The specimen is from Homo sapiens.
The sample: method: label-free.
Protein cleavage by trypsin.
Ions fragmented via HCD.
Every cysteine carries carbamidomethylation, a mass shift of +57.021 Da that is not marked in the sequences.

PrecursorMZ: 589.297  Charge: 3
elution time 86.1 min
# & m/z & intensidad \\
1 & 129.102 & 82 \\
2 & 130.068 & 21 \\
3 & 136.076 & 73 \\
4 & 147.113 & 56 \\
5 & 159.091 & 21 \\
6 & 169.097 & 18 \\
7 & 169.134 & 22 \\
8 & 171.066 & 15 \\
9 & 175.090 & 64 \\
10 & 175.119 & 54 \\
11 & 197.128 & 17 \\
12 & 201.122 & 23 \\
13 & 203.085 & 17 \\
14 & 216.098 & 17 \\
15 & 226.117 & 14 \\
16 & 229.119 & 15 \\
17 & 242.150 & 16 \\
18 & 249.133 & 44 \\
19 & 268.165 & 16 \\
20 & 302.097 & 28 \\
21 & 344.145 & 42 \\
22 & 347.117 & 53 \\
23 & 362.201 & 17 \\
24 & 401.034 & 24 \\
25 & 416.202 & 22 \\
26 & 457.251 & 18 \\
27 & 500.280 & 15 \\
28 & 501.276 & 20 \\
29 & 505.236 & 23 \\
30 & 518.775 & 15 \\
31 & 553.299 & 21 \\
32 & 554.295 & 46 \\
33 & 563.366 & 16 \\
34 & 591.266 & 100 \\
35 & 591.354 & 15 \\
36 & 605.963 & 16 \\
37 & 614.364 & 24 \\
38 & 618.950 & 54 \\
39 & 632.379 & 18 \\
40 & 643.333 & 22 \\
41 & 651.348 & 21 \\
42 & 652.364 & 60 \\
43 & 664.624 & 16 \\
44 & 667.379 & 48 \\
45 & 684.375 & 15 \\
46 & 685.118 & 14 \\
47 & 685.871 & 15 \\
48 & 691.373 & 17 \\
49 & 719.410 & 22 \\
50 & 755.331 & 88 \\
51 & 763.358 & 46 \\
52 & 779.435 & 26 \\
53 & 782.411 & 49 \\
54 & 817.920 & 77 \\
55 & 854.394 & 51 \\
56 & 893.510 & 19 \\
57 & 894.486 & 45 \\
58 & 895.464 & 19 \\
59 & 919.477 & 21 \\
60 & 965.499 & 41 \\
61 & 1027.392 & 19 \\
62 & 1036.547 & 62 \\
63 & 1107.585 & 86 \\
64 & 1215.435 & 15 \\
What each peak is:
y1	175.119
y5	651.348
y6	779.435
y8	965.499
y9	1036.547
y9++	518.775
y10	1107.585
y10++	554.295
y12++	667.379
y14++	782.411
y15++	817.920
b2	203.085
b9-H2O	854.394
a2	175.090
internal ADD	302.097
internal DDL	344.145
imm. Y	136.076
Best hit: MADDLLAAADKYALER (medium) / MADN(+0.98)LLAAADKYALER (very low)
More than one sequence is compatible with the scan.